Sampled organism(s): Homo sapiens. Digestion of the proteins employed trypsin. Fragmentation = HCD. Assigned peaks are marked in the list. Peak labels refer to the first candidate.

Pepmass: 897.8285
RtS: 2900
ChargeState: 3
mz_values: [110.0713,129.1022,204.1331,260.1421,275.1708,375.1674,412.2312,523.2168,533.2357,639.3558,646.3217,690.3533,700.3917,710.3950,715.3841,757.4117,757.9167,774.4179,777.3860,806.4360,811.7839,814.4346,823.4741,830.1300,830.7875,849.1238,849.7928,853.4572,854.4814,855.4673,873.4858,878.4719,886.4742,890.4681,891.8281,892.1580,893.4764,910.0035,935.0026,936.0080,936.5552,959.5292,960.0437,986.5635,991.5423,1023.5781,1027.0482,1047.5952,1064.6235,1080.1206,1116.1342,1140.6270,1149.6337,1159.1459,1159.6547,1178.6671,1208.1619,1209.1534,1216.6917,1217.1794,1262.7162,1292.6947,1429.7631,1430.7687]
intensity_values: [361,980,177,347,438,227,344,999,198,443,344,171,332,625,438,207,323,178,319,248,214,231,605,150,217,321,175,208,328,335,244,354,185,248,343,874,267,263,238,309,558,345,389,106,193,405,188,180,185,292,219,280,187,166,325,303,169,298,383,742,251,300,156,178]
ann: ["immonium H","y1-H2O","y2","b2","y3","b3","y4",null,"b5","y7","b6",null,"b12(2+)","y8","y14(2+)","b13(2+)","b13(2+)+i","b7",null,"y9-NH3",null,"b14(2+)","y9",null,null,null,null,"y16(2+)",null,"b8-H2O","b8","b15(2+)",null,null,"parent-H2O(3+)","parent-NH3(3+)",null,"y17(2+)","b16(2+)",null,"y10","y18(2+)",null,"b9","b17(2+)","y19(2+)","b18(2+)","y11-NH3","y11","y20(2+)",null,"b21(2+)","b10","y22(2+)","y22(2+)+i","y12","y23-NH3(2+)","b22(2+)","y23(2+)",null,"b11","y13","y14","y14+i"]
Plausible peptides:
  MKDSALKVLYLHNNQLLAGGLHAGK (99%)
Elemental formula: C120H199N35O33S
Precursor mass error: -2.0 ppm
Explained intensity: 75%
Bonds covered: 19 of 24
Species: Homo sapiens
Neutral mass: 2690.464 Da
Order not fixed by the main ion series: M1-K2, S4-A5, G19-L21, G24-K25